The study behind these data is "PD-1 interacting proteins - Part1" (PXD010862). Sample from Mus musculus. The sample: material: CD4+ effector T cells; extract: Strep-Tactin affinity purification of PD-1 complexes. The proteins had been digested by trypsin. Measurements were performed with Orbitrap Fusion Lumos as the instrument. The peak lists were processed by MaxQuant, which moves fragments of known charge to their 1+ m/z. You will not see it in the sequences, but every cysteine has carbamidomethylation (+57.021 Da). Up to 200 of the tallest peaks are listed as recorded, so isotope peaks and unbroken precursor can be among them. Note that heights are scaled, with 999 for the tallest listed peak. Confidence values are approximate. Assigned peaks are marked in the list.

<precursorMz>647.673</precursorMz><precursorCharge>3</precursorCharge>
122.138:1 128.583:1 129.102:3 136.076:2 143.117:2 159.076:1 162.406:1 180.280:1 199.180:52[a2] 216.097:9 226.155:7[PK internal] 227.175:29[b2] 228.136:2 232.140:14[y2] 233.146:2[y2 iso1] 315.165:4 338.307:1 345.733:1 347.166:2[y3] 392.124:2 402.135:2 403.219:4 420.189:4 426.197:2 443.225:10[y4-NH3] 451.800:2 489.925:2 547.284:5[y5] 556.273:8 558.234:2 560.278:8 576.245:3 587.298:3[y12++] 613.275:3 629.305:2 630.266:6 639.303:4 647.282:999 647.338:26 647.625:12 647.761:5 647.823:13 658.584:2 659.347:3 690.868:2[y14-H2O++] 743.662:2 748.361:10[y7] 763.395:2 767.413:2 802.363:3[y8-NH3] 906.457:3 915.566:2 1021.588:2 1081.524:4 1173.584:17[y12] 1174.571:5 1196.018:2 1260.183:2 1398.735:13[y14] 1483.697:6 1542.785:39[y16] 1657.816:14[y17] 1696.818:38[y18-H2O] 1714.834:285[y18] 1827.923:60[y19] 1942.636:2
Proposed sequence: ILGDGSPKPGVTANSSLN(deam)GR
Probability: 85%
Modifications: deamidation on N18
Formula: C81H137N25O30
Calculated monoisotopic mass: 1939.9963 Da
Bonds covered: 10 of 19
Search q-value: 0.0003
Protein: E3 ubiquitin-protein ligase CBL-B (Cblb, Q3TTA7)
Residues: 608-627
Taxon: Mus musculus
Order taken from the database: G5-S6, P7-K8, P9-A13, N14-S15, S16-L17, G19-R20